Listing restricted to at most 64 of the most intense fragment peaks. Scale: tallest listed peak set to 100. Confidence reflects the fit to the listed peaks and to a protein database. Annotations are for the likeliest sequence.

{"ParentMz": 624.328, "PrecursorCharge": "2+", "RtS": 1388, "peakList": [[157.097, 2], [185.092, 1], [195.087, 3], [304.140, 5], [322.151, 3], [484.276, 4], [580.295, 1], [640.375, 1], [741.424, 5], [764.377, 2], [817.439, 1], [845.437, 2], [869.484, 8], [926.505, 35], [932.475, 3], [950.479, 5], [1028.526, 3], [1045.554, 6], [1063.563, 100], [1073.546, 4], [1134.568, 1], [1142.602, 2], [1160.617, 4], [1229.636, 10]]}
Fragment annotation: 484.276 is y5; 640.375 is y6 +R; 741.424 is y7 +T; 869.484 is y8 +Q; 926.505 is y9 +G; 1063.563 is y10 +H; 1160.617 is y11 +P; 185.092 is b2 +SP; 322.151 is b3 +H; 764.377 is b7; 1045.554 is y10-H2O; 1142.602 is y11-H2O; 304.140 is b3-H2O; 157.097 is a2; 195.087 is internal HG
Peptide candidates:
  SPHGQTRPPASL 99%
Modified residues: none
Formula: C53H86N18O17
Calculated mass: 1246.6418 Da
Matched intensity: 86%
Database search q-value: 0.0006
From protein: Protein ECT2 (ECT2, Q9H8V3)
Protein positions: 716-727
Residues whose order the peaks leave open: P8-L12

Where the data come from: Material from Homo sapiens was analysed. The sample: strain: C1R.B*07:02; material: B-lymphoblastoid cells; genotype: transfected with HLA-B*07:02; treatment: uninfected; extract: HLA class I peptides immunopurified with W6/32 antibody; fraction: pool 8. The workflow contained no protease digestion step. The measurements were made on Q Exactive.